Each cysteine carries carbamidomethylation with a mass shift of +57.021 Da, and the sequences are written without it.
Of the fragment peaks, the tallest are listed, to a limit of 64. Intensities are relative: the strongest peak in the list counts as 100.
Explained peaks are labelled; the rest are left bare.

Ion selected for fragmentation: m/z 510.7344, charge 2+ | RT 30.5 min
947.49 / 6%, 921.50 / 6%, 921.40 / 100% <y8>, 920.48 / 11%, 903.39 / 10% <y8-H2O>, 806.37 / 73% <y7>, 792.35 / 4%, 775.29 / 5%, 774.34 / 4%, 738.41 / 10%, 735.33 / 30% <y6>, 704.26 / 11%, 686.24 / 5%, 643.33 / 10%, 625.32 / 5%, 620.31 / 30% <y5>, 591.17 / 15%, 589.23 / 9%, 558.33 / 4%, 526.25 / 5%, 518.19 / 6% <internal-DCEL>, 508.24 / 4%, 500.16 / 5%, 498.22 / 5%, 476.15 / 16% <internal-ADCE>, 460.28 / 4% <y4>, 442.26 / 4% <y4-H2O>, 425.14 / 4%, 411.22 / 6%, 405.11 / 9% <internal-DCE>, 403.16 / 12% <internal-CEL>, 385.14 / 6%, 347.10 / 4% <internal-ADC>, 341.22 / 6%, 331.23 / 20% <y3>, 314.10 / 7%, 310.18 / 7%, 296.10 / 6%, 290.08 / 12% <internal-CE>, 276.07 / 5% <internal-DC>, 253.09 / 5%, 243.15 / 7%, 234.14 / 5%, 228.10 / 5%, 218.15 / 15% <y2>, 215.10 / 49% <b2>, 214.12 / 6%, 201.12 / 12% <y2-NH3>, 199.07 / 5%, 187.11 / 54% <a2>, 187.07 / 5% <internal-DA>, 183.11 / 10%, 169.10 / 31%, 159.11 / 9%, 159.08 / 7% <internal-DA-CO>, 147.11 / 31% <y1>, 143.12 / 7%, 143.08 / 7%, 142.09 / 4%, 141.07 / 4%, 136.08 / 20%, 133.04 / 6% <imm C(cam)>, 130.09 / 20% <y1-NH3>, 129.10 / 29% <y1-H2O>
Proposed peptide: VDADCELAK, 0.99
Mods: only the fixed ones
Molecular formula: C41H69N11O17S
Mass error: -5.0 ppm
Matched intensity: 66%
Bonds covered: 8 of 8
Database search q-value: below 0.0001
Precursor neutral mass: 1019.454 Da
Order taken from the database: none

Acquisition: The peptides result from digestion with trypsin. Instrument used: Orbitrap Exploris 480. Fragmentation used: HCD.